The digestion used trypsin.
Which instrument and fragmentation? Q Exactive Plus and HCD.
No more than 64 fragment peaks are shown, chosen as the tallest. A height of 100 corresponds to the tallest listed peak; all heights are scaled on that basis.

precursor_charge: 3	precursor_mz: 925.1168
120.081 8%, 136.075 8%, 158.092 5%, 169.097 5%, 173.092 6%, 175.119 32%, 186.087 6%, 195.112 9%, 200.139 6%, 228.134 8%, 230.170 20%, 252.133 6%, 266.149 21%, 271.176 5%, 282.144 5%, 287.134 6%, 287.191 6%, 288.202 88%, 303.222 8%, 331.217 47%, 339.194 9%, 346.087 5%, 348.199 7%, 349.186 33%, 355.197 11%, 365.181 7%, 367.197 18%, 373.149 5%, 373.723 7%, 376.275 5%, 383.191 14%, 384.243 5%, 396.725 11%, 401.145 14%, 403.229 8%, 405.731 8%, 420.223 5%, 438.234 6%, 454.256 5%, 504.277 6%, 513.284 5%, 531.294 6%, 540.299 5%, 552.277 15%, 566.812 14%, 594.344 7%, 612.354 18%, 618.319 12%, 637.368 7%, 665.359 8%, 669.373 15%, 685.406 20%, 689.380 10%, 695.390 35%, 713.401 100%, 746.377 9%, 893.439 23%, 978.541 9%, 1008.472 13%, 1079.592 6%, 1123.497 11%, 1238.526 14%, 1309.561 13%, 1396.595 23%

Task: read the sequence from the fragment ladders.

Given a precursor m/z of 925.1168 and a charge of 3+, the neutral mass equals 2772.329 Da.

Stepping through the y ions from the C-terminus, beginning from water plus a proton (19.018):
y1 175.119: +156.101 = R
y2 288.202: +113.083 = L/I
y3 403.229: +115.027 = D
y4 504.277: +101.048 = T
y5 618.319: +114.042 = N
y6 746.377: +128.058 = Q
y7 893.439: +147.062 = F
y8 1008.472: +115.033 = D
y9 1123.497: +115.025 = D
y10 1238.526: +115.029 = D
y11 1309.561: +71.035 = A
y12 1396.595: +87.034 = S
Taking the last y ion from MH+ leaves 1376.74 = a gap of unknown composition

From the N-terminus, the b series, with one proton (1.007) as its origin:
b1 331.217: +330.210 = T with the terminal +229.16
b ion 612.354: +281.137 = a gap of unknown composition
b ion 713.401: +101.047 = T
b ion 978.541: +265.140 = a gap of unknown composition
b ion 1079.592: +101.051 = T

Between the cleavages of b 1079.592 and y 1396.595, by the precursor mass: 298.16 = a gap of unknown composition

Putting the steps together: (tmt)-T[281.137 Da]T[265.140 Da]T[298.16 Da]SADDDFQNTDLR. This is not a full sequence. Read L as L or I.

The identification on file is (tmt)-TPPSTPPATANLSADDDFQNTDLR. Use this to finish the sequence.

PPS weighs 281.138, for the gap of 281.137.
PPA weighs 265.143, for the gap of 265.140.
ANL weighs 298.164, for the gap of 298.16.
The peptide's calculated mass is 2772.341 Da.

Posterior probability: 99%
Fragment ions:
120.081 → immonium F
158.092 → y1-NH3
169.097 → int(PA)
173.092 → int(AT)
175.119 → y1
186.087 → int(AN)
195.112 → int(PP)
200.139 → int(NL-CO)
228.134 → int(NL)
230.170 → whole tag
266.149 → int(PPA)
271.176 → y2-NH3
282.144 → int(PPS)
287.134 → int(TAN)
288.202 → y2
303.222 → a1
331.217 → b1
346.087 → int(DDD)
365.181 → y6-NH3^2
367.197 → int(TPPA)
383.191 → int(PPST)
403.229 → y3
438.234 → int(PPATA)
504.277 → y4
552.277 → int(PPATAN)
594.344 → b4-H2O
612.354 → b4
618.319 → y5
685.406 → a5
695.390 → b5-H2O
713.401 → b5
746.377 → y6
893.439 → y7
978.541 → b8
1008.472 → y8
1079.592 → b9
1123.497 → y9
1238.526 → y10
1309.561 → y11
1396.595 → y12